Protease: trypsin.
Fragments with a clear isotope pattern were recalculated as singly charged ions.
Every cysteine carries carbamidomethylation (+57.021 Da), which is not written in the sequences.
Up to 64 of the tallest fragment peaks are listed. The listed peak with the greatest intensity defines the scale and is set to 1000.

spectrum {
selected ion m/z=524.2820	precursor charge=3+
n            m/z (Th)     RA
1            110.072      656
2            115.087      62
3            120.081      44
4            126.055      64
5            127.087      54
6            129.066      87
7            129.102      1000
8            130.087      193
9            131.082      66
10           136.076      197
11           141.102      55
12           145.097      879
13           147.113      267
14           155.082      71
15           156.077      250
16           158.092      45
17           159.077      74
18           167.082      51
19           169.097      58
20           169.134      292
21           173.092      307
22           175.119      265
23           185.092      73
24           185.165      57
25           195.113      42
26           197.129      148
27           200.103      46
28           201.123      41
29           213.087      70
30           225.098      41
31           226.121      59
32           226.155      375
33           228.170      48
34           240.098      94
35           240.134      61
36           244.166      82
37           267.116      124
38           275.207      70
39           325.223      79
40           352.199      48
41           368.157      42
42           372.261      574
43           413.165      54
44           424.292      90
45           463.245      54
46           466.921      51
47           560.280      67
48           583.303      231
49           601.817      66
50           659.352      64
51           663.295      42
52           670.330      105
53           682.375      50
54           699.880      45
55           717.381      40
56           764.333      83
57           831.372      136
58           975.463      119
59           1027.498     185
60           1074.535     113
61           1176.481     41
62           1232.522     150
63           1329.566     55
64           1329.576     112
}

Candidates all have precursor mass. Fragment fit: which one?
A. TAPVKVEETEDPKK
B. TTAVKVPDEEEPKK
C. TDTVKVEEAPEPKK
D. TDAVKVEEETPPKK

Pick A, TAPVKVEETEDPKK.

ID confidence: almost certain, 99%
Interpreted peaks:
  129.102 y1-H2O
  130.087 y1-NH3
  145.097 a2
  147.113 y1
  155.082 b2-H2O
  173.092 b2
  275.207 y2
  325.223 int. PVK
  372.261 y3
  424.292 int. PVKV
  466.921 y12³⁺
  601.817 y10²⁺
  682.375 int. PVKVEE
  699.880 y12²⁺
  717.381 y6
  975.463 y8
  1074.535 y9